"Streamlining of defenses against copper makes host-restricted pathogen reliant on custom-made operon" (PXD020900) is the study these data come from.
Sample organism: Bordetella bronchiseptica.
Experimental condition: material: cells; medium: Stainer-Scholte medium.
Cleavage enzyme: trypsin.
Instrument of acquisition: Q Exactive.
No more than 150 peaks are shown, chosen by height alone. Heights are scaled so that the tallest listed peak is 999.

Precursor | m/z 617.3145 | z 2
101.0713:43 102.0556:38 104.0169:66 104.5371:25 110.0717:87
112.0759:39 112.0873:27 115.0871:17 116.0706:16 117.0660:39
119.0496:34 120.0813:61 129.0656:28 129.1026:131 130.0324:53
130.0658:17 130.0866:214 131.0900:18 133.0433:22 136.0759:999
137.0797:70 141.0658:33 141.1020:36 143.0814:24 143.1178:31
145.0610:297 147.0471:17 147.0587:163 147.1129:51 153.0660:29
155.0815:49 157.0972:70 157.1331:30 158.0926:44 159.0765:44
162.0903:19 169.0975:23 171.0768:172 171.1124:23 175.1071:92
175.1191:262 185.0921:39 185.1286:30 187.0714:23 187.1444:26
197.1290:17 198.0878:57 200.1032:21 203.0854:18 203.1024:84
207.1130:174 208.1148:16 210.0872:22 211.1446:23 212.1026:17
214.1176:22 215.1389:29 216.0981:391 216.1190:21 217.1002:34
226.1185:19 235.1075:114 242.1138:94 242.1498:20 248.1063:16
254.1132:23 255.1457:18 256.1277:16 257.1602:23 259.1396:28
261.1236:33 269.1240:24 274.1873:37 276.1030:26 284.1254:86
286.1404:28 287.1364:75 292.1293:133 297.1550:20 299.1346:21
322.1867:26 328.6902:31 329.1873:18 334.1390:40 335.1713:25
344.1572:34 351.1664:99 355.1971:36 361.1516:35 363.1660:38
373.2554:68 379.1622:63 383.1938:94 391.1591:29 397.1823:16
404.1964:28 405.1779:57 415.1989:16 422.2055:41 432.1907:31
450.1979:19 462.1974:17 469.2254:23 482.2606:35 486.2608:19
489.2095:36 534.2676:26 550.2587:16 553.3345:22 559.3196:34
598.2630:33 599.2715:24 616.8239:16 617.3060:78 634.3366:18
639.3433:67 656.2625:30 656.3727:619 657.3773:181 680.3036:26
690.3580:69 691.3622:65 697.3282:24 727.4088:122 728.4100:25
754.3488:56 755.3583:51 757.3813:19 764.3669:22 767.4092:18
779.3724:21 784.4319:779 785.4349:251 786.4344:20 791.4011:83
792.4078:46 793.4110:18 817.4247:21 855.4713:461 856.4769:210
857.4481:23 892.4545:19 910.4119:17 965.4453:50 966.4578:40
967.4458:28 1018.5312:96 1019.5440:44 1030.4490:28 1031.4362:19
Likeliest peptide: SGAYAGAPGEVVR 0.99
Modified residues: none
Chemical formula: C53H84N16O18
Intensity explained: 64%
Bonds covered: 10 of 12
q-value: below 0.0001
Protein's organism: Bordetella bronchiseptica
Observed mass: 1232.614 Da
Residues whose order the peaks leave open: S1-G2, G9-E10
Fragment annotation: 175.1191 y1, 274.1873 y2, 373.2554 y3, 559.3196 y5, 656.3727 y6, 328.6902 y6++, 727.4088 y7, 784.4319 y8, 855.4713 y9, 1018.5312 y10, 145.0610 b2, 216.0981 b3, 379.1622 b4, 450.1979 b5, 158.0926 y1-NH3, 257.1602 y2-NH3, 639.3433 y6-NH3, 767.4092 y8-NH3, 198.0878 b3-H2O, 361.1516 b4-H2O, 432.1907 b5-H2O, 489.2095 b6-H2O, 117.0660 a2, 351.1664 a4, 422.2055 a5, 101.0713 int. GA-CO, 129.0656 int. GA, 141.1020 int. AP-CO, 155.0815 int. PG, 159.0765 int. GE-CO, 169.0975 int. AP, 187.0714 int. GE, 200.1032 int. AGA, 207.1130 int. AY-CO, 226.1185 int. GAP, 235.1075 int. AY, 284.1254 int. PGE, 286.1404 int. GEV, 292.1293 int. GAY, 297.1550 int. AGAP, 363.1660 int. GAYA, 383.1938 int. PGEV, 482.2606 int. PGEVV, 102.0556 immonium E, 112.0873 immonium R-NH3, 136.0759 immonium Y, 137.0797 immonium Y isotope, 208.1148 int. AY-CO isotope, 217.1002 b3 isotope, 657.3773 y6 isotope, 728.4100 y7 isotope, 785.4349 y8 isotope, 786.4344 y8 2nd isotope, 856.4769 y9 isotope